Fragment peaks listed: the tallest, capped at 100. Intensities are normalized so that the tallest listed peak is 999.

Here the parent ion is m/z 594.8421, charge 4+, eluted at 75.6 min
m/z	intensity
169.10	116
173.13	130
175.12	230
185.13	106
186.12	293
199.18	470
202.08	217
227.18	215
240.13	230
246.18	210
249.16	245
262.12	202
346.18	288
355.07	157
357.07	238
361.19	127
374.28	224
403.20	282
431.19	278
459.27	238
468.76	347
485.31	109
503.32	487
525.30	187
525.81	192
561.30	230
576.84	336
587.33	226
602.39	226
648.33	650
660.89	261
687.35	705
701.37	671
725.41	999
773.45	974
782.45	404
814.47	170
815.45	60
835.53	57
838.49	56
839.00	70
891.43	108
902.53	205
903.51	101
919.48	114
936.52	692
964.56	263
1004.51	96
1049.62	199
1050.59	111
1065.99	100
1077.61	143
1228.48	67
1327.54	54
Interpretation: IRVRQDLASLPAELINQIGNR [good]
Modified residues: none
Chemical formula: C102H178N34O31
Calculated mass: 2375.3397 Da
Error: -0.2 ppm
Intensity explained: 30%
Bond coverage: 8 of 20
Species: Mus musculus
Observed mass: 2375.339 Da
Order not shown by the fragments: I1-L10, P11-A12, G19-N20
Interpreted peaks:
- 175.12: y1
- 346.18: y3
- 459.27: y4
- 576.84: b10++
- 587.33: y5
- 660.89: b12++
- 701.37: y6
- 725.41: b13++
- 773.45: b14-NH3++
- 838.49: b15++

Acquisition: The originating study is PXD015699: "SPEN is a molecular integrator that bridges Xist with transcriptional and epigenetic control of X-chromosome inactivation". The sample analysed here came from Mus musculus. Sample details: material: nuclear extract; extract: GFP-trap immunoprecipitate. Digested with trypsin. Recorded with HCD fragmentation (instrument: Q Exactive HF-X).